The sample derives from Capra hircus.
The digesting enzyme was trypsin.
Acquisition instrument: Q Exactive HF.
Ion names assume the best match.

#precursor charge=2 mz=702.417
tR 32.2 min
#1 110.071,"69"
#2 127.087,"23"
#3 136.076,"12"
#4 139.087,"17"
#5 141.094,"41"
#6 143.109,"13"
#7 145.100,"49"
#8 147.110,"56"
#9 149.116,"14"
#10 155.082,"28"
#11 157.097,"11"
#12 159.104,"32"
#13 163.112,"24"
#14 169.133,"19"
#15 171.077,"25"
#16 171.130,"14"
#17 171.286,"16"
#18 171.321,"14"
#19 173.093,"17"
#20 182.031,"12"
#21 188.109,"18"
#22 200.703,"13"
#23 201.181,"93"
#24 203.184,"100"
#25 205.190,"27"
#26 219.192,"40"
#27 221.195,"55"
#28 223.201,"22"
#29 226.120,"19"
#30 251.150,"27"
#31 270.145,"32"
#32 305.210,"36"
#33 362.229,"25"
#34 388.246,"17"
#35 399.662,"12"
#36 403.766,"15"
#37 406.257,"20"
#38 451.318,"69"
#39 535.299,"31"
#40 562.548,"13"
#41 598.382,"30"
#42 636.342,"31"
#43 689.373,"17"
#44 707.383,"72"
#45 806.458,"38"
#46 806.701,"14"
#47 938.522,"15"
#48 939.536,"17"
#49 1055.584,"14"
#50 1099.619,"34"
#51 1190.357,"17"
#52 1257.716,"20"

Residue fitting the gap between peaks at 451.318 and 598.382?
Spacing 147.064 -> phenylalanine (F), residue mass 147.068.

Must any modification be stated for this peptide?
Yes, the peptide has an iTRAQ 8-plex tag on the N-terminus and an iTRAQ 8-plex tag on K7.

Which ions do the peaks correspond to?
451.318 = y1; 598.382 = y2; 406.257 = b1; 535.299 = b2; 636.342 = b3; 707.383 = b4; 806.458 = b5; 689.373 = b4-H2O; 305.210 = whole tag

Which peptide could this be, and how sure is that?
[iTRAQ8plex]-TETAVFK[iTRAQ8plex]
Est. probability: 98%

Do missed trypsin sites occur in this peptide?
Zero missed sites.

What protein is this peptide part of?
Protein phosphatase 6 regulatory subunit 3 (PPP6R3, A0A452FE65), residues 810 to 816; it is shared, with other genes numbering 10.

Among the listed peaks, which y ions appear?
y1 and y2.